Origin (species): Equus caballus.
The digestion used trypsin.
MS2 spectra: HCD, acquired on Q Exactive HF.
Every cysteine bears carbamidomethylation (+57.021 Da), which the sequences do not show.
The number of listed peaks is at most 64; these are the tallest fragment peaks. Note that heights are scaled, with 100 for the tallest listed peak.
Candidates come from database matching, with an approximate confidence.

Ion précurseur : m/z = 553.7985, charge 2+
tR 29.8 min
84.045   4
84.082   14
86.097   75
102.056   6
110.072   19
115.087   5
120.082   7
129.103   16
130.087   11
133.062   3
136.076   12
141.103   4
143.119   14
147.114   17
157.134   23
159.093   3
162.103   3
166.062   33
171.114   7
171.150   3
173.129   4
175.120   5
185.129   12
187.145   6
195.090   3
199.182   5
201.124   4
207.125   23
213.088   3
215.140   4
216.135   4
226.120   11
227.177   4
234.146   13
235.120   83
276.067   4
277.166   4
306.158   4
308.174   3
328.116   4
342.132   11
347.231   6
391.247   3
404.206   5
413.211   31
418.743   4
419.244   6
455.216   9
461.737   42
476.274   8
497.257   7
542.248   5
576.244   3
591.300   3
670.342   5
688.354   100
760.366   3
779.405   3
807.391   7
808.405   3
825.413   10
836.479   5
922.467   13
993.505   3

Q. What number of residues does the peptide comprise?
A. Its length is 10 residues.

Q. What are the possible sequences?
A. LAPHPDELSK - 99%

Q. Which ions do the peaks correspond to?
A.
688.354  y6
235.120  int PH
86.097  imm. L/I
461.737  y8(2+)
413.211  y7(2+)
207.125  int PH-CO
157.134  a2
110.072  imm. H
147.114  y1
129.103  y1-H2O
84.082  imm. K-NH3
922.467  y8
234.146  y2
185.129  b2
342.132  int PDE
130.087  y1-NH3
825.413  y7
455.216  int PDEL
476.274  y4
497.257  y9(2+)
102.056  imm. E
419.244  b4
347.231  y3
670.342  y6-H2O
404.206  y7-H2O(2+)
542.248  int PDELS
216.135  y2-H2O
306.158  int APH
84.045  imm. E-H2O
201.124  int LS
173.129  int LS-CO
213.088  int PD
391.247  a4
591.300  y5
576.244  int PHPDE
760.366  b7
993.505  y9

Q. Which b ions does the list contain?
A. b2, b4 and b7.